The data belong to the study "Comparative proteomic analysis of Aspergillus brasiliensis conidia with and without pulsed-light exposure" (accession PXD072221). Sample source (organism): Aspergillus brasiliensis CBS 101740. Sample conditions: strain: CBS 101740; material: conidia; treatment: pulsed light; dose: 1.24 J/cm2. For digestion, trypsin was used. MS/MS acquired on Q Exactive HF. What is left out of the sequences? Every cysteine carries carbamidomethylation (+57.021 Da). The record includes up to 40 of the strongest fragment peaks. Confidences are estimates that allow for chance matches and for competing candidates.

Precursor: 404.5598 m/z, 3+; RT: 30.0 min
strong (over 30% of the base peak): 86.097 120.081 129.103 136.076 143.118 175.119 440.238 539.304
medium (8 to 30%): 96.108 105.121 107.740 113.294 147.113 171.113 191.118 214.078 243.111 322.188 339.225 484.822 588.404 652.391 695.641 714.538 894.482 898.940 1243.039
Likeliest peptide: VAFGNAIVAGHR
Posterior probability: 99%
Modified residues: none
Formula: C54H86N18O14
Calculated mass: 1210.6571 Da
Precursor mass error: +0.4 ppm
Share of listed intensity explained: 60%
Backbone bonds with an ion: 6 of 11
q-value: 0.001
Measured neutral mass: 1210.658 Da
Annotated peaks:
120.081: Imm-F
539.304: y5
86.097: Imm-L/I
143.118: a2
175.119: y1
440.238: y4
652.391: y6
171.113: b2
894.482: y9
243.111: internal GNA